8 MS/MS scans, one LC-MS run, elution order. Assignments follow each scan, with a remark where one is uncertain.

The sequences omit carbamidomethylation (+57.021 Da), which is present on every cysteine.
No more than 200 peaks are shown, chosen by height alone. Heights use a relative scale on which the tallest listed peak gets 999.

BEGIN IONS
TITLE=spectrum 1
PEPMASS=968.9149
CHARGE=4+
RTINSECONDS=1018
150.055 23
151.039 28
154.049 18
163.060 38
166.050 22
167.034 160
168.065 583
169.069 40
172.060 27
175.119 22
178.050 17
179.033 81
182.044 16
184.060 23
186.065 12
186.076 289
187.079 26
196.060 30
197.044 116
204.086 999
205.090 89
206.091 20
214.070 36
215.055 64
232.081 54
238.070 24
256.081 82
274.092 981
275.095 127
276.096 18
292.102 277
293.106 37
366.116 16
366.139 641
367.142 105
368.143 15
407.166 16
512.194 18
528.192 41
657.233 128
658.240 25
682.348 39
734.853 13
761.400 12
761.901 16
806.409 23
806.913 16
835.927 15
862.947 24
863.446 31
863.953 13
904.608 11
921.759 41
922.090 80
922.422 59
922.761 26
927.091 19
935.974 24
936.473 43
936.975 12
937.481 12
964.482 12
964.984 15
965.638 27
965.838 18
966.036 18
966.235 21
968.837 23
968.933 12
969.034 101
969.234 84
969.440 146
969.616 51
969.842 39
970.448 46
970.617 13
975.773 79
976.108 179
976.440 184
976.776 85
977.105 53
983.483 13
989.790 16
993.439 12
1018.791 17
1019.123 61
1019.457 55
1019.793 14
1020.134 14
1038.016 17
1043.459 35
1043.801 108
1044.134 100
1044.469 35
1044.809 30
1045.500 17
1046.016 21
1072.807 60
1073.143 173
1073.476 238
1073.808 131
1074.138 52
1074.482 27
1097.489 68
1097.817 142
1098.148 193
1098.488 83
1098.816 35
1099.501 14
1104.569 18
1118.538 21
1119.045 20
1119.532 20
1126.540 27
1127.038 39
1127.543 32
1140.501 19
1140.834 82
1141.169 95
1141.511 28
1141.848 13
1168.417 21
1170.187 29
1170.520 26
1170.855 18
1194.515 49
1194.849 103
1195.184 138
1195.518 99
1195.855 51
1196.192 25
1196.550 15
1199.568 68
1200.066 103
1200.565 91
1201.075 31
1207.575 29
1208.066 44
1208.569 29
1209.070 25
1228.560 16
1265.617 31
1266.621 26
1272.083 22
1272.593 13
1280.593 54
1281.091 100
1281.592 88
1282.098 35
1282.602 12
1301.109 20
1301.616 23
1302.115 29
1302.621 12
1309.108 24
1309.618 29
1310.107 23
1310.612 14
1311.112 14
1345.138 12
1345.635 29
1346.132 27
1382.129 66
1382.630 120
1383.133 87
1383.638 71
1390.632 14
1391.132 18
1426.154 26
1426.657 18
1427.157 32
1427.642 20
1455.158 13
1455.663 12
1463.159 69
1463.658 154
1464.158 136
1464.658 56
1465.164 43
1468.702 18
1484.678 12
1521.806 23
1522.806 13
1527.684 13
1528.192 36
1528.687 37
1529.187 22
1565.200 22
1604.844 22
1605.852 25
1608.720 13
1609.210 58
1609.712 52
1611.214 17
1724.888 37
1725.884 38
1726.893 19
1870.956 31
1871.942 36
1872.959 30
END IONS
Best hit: KKPN(HexNAc4Hex5Fuc1NeuAc2)ATAEPTPPDR
Chance of being right: 0.90
Chemical formula: C155H254N26O87; Calculated monoisotopic mass: 3871.6251 Da; Explained intensity: 40%; Precursor neutral mass: 3871.630 Da; Order not shown by the fragments: P3-A5, T6-E8, P9-D13
Assigned peaks: 168.07 (HexNAc-2H2O), 169.07 (HexNAc-2H2O 13C), 175.12 (y1), 186.08 (HexNAc-H2O), 187.08 (HexNAc-H2O 13C), 204.09 (HexNAc), 205.09 (HexNAc 13C), 206.09 (HexNAc 13C2), 274.09 (NeuAc-H2O), 275.10 (NeuAc-H2O 13C), 276.10 (NeuAc-H2O 13C2), 292.10 (NeuAc), 293.11 (NeuAc 13C), 366.14 (HexHexNAc), 367.14 (HexHexNAc 13C), 368.14 (HexHexNAc 13C2), 512.19 (HexHexNAcFuc), 528.19 (Hex2HexNAc), 657.23 (HexHexNAcNeuAc), 658.24 (HexHexNAcNeuAc 13C), 682.35 (y6), 862.95 (Y1++), 863.45 (Y1++ 13C), 863.95 (Y1++ 13C2), 935.97 (Y1+Fuc++), 936.47 (Y1+Fuc++ 13C), 936.98 (Y1+Fuc++ 13C2), 937.48 (Y1+Fuc++ 13C3), 983.48 (y9), 1045.50 (Y3++), 1126.54 (Y4++), 1127.04 (Y4++ 13C), 1127.54 (Y4++ 13C2), 1207.58 (Y5++), 1265.62 (y12), 1266.62 (y12 13C), 1521.81 (Y0), 1522.81 (Y0 13C), 1724.89 (Y1), 1725.88 (Y1 13C), 1726.89 (Y1 13C2), 1870.96 (Y1+Fuc)

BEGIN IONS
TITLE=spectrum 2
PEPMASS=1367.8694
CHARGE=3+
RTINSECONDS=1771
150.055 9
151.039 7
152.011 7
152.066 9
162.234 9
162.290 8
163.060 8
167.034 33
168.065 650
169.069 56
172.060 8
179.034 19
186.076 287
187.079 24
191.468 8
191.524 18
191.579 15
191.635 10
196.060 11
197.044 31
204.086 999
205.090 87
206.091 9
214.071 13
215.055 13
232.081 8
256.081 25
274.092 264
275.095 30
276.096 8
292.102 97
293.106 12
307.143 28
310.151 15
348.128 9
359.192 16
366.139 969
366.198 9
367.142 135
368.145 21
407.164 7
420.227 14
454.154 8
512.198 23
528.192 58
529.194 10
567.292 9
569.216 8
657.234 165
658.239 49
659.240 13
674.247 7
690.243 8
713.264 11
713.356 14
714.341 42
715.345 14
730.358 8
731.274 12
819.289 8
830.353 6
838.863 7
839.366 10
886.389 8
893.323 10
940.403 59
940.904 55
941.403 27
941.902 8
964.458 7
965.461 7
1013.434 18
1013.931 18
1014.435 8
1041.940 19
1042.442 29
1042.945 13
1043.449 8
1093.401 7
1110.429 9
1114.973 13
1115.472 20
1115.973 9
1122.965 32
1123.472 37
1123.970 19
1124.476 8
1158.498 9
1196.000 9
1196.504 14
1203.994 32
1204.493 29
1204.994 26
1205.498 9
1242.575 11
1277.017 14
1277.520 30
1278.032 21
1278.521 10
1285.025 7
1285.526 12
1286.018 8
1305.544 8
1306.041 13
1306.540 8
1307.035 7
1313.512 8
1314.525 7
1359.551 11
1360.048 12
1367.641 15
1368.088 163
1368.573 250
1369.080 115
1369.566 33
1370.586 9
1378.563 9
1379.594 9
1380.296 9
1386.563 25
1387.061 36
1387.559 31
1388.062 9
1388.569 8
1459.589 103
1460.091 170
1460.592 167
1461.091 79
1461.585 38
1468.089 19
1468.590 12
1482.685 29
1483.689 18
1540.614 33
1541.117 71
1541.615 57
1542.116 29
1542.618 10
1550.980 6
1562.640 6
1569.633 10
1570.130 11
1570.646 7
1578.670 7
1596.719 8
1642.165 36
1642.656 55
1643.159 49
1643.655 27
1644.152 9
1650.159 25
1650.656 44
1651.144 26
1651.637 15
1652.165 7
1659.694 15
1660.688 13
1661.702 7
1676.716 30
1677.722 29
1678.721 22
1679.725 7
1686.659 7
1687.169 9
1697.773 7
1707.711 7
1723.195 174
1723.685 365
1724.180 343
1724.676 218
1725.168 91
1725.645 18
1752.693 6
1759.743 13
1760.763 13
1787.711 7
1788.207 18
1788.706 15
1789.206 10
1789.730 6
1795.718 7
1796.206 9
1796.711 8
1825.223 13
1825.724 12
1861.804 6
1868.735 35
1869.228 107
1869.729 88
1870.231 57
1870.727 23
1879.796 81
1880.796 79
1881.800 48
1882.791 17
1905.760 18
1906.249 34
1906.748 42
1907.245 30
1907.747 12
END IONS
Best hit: TAHCN(HexNAc5Hex6Fuc1NeuAc1)ESFYFLCK
Chance of being right: 0.90
Chemical formula: C167H257N25O89S2; Calculated monoisotopic mass: 4100.5794 Da; Explained intensity: 52%; Precursor neutral mass: 4100.586 Da; Order not shown by the fragments: T1-H3, C4-E6, S7-F10, C12-K13
Assigned peaks: 168.07 (HexNAc-2H2O), 169.07 (HexNAc-2H2O 13C), 186.08 (HexNAc-H2O), 187.08 (HexNAc-H2O 13C), 204.09 (HexNAc), 205.09 (HexNAc 13C), 206.09 (HexNAc 13C2), 274.09 (NeuAc-H2O), 275.10 (NeuAc-H2O 13C), 276.10 (NeuAc-H2O 13C2), 292.10 (NeuAc), 293.11 (NeuAc 13C), 307.14 (y2), 310.15 (b3), 366.14 (HexHexNAc), 367.14 (HexHexNAc 13C), 368.15 (HexHexNAc 13C2), 420.23 (y3), 512.20 (HexHexNAcFuc), 528.19 (Hex2HexNAc), 529.19 (Hex2HexNAc 13C), 657.23 (HexHexNAcNeuAc), 658.24 (HexHexNAcNeuAc 13C), 659.24 (HexHexNAcNeuAc 13C2), 713.26 (b6), 940.40 (Y1++), 940.90 (Y1++ 13C), 941.40 (Y1++ 13C2), 941.90 (Y1++ 13C3), 1013.43 (Y1+Fuc++), 1013.93 (Y1+Fuc++ 13C), 1014.44 (Y1+Fuc++ 13C2), 1041.94 (Y2++), 1042.44 (Y2++ 13C), 1042.95 (Y2++ 13C2), 1043.45 (Y2++ 13C3), 1114.97 (Y2+Fuc++), 1115.47 (Y2+Fuc++ 13C), 1115.97 (Y2+Fuc++ 13C2), 1122.97 (Y3++), 1123.47 (Y3++ 13C), 1123.97 (Y3++ 13C2), 1124.48 (Y3++ 13C3), 1203.99 (Y4++), 1204.49 (Y4++ 13C), 1204.99 (Y4++ 13C2), 1205.50 (Y4++ 13C3), 1676.72 (Y0), 1677.72 (Y0 13C), 1678.72 (Y0 13C2), 1679.73 (Y0 13C3), 1879.80 (Y1), 1880.80 (Y1 13C), 1881.80 (Y1 13C2), 1882.79 (Y1 13C3)

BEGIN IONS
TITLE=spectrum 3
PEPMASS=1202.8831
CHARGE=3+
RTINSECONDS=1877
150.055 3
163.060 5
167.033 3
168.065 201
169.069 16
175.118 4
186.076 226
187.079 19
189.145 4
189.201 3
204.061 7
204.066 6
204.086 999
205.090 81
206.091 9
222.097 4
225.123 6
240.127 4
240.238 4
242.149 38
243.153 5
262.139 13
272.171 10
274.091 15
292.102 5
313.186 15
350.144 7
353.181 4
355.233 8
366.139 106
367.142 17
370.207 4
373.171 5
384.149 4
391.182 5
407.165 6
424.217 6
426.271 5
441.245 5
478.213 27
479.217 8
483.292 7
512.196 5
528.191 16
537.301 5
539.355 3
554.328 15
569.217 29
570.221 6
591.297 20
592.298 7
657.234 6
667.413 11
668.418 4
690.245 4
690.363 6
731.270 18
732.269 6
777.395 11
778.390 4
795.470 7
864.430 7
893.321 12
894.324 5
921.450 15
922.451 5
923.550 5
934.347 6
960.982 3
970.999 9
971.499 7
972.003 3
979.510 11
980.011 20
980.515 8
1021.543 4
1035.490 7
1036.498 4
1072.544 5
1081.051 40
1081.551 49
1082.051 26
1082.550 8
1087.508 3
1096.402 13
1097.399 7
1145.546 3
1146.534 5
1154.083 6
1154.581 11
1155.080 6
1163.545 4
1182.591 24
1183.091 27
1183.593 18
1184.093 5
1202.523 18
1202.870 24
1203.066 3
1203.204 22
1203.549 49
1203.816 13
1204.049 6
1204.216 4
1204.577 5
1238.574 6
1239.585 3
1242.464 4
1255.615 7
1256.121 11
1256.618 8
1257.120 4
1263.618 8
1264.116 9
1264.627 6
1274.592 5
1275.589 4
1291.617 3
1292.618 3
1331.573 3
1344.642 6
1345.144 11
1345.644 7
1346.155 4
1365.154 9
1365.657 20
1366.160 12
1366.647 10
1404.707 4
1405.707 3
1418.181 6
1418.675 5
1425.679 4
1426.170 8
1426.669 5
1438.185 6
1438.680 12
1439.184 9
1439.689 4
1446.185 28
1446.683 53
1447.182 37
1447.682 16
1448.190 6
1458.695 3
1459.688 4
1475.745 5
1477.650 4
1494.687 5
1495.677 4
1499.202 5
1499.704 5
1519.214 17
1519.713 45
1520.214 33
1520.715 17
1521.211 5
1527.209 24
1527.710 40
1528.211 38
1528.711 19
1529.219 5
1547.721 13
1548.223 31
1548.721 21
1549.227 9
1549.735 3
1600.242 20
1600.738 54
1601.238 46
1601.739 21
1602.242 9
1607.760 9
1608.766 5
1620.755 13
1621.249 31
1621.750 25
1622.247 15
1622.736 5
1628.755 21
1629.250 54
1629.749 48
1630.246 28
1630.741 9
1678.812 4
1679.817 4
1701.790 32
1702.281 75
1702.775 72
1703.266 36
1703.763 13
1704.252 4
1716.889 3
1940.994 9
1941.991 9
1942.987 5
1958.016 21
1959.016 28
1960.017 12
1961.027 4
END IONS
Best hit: LQLQALQQNGSSVLSEDK with an N-glycan of about 1648 Da, composition not settled, taking the precursor as the M+1 isotope peak
Chance of being right: 0.90
Precursor neutral mass: 3605.627 Da
Assigned peaks: 168.07 (HexNAc-2H2O), 169.07 (HexNAc-2H2O 13C), 186.08 (HexNAc-H2O), 187.08 (HexNAc-H2O 13C), 204.09 (HexNAc), 205.09 (HexNAc 13C), 206.09 (HexNAc 13C2), 242.15 (b2), 243.15 (b2 13C), 262.14 (y2), 313.19 (int. LQA), 366.14 (HexHexNAc), 367.14 (HexHexNAc 13C), 370.21 (int. QLQ), 373.17 (y3-H2O), 426.27 (int. LQAL), 441.25 (int. QLQA), 478.21 (y4), 479.22 (y4 13C), 528.19 (Hex2HexNAc), 554.33 (b5), 591.30 (y5), 592.30 (y5 13C), 667.41 (b6), 668.42 (b6 13C), 777.40 (y7), 921.45 (y9), 922.45 (y9 13C), 979.51 (Y0++), 980.01 (Y0++ 13C), 980.52 (Y0++ 13C2), 1081.05 (Y1++), 1081.55 (Y1++ 13C), 1082.05 (Y1++ 13C2), 1082.55 (Y1++ 13C3), 1182.59 (Y2++), 1183.09 (Y2++ 13C), 1183.59 (Y2++ 13C2), 1184.09 (Y2++ 13C3), 1958.02 (Y0), 1959.02 (Y0 13C), 1960.02 (Y0 13C2), 1961.03 (Y0 13C3)

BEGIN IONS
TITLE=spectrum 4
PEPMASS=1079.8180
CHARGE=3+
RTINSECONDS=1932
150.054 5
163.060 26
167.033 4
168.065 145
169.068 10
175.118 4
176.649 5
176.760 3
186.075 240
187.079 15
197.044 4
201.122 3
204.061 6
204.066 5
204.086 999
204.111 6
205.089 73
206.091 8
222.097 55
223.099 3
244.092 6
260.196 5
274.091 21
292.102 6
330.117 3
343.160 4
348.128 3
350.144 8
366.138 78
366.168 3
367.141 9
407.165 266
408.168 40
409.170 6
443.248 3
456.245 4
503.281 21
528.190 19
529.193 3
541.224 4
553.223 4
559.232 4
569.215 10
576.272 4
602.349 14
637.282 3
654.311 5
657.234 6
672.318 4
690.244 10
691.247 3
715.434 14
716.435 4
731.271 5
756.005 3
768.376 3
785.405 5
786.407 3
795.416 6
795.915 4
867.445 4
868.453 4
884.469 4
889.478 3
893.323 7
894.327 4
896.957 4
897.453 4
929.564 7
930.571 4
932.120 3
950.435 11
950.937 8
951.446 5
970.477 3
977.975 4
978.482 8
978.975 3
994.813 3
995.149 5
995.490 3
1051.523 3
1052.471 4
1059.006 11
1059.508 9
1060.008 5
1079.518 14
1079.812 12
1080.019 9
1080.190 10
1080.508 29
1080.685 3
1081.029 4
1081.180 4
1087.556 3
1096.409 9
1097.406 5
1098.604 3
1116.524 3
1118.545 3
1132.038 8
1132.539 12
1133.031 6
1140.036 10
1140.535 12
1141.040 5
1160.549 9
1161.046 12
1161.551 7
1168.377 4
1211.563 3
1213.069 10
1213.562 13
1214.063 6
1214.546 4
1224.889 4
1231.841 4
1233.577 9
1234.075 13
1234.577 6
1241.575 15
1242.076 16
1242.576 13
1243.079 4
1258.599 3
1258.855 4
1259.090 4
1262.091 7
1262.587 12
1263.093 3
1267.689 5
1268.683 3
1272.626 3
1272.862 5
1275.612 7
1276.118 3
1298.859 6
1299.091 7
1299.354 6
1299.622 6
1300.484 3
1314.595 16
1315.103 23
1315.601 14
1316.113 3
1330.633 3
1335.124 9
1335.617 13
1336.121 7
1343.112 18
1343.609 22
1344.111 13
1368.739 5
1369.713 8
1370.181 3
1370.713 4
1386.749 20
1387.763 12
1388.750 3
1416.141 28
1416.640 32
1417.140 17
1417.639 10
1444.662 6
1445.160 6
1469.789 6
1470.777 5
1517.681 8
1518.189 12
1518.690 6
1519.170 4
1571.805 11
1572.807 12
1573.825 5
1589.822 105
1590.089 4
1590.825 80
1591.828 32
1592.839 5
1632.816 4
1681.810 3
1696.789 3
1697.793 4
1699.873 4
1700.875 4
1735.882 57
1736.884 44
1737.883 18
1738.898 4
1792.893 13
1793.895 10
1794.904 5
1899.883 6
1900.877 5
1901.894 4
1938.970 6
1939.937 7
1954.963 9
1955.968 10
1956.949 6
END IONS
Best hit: EVN(HexNAc6Hex3Fuc1)DTLLVNELK
Chance of being right: 0.90
Chemical formula: C132H221N21O71; Calculated monoisotopic mass: 3236.4328 Da; Explained intensity: 59%; Precursor neutral mass: 3236.432 Da; Order not shown by the fragments: E1-L6, N9-K12
Assigned peaks: 168.07 (HexNAc-2H2O), 169.07 (HexNAc-2H2O 13C), 186.08 (HexNAc-H2O), 187.08 (HexNAc-H2O 13C), 204.09 (HexNAc), 205.09 (HexNAc 13C), 206.09 (HexNAc 13C2), 244.09 (int. NE), 343.16 (int. VNE), 366.14 (HexHexNAc), 367.14 (HexHexNAc 13C), 443.25 (int. DTLL), 456.25 (int. LVNE), 503.28 (y4), 528.19 (Hex2HexNAc), 529.19 (Hex2HexNAc 13C), 602.35 (y5), 715.43 (y6), 716.44 (y6 13C), 1059.01 (Y4++), 1059.51 (Y4++ 13C), 1060.01 (Y4++ 13C2), 1079.81 (parent+++), 1386.75 (Y0), 1387.76 (Y0 13C), 1589.82 (Y1), 1590.83 (Y1 13C), 1591.83 (Y1 13C2), 1592.84 (Y1 13C3), 1735.88 (Y1+Fuc), 1736.88 (Y1+Fuc 13C), 1737.88 (Y1+Fuc 13C2), 1738.90 (Y1+Fuc 13C3), 1792.89 (Y2), 1793.90 (Y2 13C), 1794.90 (Y2 13C2)

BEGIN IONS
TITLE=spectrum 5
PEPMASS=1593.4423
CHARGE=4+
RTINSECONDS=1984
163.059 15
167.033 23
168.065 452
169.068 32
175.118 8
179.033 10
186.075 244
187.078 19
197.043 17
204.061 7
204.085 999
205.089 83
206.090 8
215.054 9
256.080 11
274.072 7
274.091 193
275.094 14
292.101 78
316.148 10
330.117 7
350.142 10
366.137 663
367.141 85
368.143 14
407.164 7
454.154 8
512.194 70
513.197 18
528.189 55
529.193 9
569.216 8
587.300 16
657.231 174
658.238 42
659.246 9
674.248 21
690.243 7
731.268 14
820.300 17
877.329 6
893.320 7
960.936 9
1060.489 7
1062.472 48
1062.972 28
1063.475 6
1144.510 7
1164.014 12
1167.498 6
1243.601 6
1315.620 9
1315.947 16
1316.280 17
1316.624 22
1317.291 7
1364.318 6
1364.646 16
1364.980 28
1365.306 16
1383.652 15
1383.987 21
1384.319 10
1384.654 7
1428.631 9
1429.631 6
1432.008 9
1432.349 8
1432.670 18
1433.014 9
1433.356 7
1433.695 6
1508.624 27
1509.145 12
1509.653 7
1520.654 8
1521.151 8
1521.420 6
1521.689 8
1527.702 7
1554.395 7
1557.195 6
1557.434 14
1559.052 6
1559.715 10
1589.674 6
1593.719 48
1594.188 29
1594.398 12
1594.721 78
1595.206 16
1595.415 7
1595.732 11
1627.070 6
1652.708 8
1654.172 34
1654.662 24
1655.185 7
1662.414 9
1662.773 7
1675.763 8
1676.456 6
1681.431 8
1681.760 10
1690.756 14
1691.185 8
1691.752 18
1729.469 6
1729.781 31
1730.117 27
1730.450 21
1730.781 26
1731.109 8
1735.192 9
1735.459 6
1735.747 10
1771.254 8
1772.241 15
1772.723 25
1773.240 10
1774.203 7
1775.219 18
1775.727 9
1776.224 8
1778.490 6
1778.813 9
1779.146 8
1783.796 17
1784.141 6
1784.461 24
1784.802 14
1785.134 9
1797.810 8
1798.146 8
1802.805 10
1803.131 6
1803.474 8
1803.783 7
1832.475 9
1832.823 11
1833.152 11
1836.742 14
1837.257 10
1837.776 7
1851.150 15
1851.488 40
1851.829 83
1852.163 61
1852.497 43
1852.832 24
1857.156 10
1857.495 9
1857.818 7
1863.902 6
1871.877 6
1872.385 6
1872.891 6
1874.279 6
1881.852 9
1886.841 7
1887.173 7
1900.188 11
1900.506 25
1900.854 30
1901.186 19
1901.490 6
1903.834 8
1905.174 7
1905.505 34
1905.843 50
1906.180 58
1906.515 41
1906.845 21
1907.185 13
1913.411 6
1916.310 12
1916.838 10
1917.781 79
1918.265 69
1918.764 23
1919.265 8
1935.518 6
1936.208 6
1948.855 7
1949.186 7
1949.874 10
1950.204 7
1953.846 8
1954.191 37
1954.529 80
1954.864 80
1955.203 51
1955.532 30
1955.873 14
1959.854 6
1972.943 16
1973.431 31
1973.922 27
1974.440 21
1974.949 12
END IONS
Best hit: unknown
Precursor neutral mass: 6369.740 Da

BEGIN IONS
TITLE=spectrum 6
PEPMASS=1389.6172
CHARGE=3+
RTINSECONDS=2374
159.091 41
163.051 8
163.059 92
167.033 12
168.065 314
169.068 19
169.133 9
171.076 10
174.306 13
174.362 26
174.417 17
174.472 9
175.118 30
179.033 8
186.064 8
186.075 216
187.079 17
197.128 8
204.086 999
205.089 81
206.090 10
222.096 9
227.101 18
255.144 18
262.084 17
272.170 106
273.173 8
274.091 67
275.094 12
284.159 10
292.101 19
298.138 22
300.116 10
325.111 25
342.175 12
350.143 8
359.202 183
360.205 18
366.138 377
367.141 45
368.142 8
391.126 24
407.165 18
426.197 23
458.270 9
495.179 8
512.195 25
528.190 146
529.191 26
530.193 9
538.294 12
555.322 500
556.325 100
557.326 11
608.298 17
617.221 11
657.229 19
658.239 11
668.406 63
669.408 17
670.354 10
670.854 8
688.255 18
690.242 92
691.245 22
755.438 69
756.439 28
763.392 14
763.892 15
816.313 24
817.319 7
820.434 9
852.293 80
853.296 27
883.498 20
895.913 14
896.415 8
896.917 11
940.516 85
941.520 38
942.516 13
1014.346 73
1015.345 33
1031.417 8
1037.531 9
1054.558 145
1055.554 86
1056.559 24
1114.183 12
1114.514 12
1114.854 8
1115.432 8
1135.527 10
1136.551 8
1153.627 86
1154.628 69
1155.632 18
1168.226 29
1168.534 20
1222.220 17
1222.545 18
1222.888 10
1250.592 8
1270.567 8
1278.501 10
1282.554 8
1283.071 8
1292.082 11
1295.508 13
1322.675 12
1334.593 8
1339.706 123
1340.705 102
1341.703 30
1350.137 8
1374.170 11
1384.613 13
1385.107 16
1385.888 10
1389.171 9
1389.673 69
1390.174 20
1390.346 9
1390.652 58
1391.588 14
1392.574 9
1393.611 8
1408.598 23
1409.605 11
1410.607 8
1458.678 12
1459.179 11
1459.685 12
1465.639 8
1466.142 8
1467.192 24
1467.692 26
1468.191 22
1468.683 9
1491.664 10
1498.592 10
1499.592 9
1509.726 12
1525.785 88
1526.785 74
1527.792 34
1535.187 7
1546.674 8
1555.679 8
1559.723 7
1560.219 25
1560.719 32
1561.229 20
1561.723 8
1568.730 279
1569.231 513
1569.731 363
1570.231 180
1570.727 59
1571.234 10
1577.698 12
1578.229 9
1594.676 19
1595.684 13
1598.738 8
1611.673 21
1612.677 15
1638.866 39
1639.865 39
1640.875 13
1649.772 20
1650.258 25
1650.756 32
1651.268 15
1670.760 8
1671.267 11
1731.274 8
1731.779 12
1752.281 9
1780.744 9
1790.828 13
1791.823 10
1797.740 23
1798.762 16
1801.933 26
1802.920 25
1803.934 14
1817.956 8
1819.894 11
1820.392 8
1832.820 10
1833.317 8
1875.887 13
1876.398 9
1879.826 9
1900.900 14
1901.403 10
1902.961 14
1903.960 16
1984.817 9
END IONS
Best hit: none found
Precursor neutral mass: 4165.830 Da

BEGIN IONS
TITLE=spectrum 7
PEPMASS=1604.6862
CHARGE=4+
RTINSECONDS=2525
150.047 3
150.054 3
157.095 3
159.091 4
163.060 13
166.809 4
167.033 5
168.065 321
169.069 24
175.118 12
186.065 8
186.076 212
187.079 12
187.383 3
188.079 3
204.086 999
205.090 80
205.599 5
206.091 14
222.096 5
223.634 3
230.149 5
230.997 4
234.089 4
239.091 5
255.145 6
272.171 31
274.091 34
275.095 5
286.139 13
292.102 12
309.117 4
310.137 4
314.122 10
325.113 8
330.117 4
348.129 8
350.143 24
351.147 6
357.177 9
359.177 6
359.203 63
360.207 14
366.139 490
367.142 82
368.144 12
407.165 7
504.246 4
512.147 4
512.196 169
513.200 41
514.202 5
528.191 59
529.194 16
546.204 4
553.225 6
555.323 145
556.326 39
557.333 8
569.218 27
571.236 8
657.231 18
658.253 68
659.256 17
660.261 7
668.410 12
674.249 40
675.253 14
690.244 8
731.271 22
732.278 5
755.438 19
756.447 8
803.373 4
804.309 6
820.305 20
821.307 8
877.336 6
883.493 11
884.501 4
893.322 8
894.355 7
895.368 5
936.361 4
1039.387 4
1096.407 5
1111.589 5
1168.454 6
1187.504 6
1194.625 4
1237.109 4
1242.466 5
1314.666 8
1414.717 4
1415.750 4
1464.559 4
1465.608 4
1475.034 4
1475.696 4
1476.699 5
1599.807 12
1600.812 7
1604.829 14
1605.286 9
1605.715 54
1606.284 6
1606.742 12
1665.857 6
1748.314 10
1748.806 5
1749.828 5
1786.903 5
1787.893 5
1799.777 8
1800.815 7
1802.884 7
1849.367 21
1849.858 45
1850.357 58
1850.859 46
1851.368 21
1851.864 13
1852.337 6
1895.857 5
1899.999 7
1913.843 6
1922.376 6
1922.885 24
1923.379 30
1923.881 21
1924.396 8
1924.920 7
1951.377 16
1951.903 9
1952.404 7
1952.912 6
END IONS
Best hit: none found
Precursor neutral mass: 6414.716 Da

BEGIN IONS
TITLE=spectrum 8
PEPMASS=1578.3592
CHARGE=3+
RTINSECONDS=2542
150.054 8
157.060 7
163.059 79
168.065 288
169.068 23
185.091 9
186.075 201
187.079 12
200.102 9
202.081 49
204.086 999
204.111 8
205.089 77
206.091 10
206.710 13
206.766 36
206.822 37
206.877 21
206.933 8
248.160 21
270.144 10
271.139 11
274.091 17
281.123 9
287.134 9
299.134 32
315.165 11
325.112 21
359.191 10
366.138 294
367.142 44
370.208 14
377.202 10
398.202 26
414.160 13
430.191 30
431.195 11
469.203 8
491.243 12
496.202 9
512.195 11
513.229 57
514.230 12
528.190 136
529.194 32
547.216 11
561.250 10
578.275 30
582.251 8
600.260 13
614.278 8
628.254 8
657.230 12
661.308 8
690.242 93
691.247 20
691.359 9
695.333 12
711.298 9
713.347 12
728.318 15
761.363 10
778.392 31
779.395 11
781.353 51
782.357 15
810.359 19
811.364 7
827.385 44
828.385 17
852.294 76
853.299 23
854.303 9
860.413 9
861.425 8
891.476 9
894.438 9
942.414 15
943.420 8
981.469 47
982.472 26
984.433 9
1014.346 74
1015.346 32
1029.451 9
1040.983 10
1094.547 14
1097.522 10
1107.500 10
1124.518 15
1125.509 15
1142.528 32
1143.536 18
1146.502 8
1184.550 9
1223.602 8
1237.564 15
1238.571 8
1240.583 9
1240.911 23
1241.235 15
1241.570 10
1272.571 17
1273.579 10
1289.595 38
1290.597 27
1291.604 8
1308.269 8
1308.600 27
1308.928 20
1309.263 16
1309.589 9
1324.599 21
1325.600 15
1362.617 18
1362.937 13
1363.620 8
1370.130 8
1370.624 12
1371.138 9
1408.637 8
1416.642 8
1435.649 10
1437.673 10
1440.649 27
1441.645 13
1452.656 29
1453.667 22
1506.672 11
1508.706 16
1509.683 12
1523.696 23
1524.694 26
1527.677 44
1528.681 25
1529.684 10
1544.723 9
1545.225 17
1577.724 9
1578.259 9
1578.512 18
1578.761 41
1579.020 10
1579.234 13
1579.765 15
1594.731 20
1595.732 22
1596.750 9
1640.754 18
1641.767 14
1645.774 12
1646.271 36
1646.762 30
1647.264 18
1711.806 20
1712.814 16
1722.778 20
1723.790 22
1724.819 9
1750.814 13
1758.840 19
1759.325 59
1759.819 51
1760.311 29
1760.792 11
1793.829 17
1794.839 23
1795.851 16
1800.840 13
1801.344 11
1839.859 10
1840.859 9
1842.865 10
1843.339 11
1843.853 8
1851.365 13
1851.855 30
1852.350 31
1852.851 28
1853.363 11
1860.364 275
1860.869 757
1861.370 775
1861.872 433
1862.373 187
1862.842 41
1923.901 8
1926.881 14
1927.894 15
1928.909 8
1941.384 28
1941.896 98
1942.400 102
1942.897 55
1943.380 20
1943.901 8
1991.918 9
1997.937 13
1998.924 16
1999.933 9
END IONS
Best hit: no reliable match
Precursor neutral mass: 4732.056 Da

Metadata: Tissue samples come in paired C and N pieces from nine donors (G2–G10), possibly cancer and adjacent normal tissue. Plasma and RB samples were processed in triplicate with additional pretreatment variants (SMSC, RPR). Proteins were proteolysed with trypsin. MS/MS fragmentation: HCD.